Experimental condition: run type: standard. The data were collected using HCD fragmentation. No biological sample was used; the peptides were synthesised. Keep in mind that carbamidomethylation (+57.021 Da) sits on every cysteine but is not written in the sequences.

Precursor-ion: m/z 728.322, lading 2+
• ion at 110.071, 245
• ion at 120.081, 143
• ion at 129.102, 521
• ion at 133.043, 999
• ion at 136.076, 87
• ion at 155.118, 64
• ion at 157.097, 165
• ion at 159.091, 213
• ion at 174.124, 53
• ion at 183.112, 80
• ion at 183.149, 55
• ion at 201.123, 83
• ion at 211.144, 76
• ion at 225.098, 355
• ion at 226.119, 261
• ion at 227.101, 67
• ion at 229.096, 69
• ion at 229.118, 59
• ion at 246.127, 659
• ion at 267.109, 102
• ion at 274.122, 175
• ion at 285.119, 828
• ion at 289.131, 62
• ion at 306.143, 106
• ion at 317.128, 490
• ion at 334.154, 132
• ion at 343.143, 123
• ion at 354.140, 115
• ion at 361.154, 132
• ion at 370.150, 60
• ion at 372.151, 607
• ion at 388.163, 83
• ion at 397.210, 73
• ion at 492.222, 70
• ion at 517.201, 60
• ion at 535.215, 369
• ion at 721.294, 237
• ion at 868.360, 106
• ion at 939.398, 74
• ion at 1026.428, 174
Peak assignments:
ion	m/z
C(cam) immonium	133.04
y2	285.12
internal-CL-CO	246.13
y3	372.15
a2	129.10
b3	317.13
y4	535.22
internal-SH	225.10
H immonium	110.07
y5	721.29
W immonium	159.09
internal-CL	274.12
y8	1026.43
b2	157.10
F immonium	120.08
internal-CLS	361.15
internal-FW	334.15
internal-CLS-H2O	343.14
y3-H2O	354.14
internal-SAF	306.14
y6	868.36
y2-H2O	267.11
Y immonium	136.08
internal-LS	201.12
internal-YSH	388.16
internal-LS-H2O	183.11
y7	939.40
internal-SAFW	492.22
a3	289.13
y4-H2O	517.20
internal-YSH-H2O	370.15
Candidate sequences: {"GVCLSAFWYSHE": "high"}
Molecular formula: C67H90N16O19S
Calculated mass: 1454.6289 Da
Cleavages seen: 9 of 11
Stretches of unproven order: G1-V2, H11-E12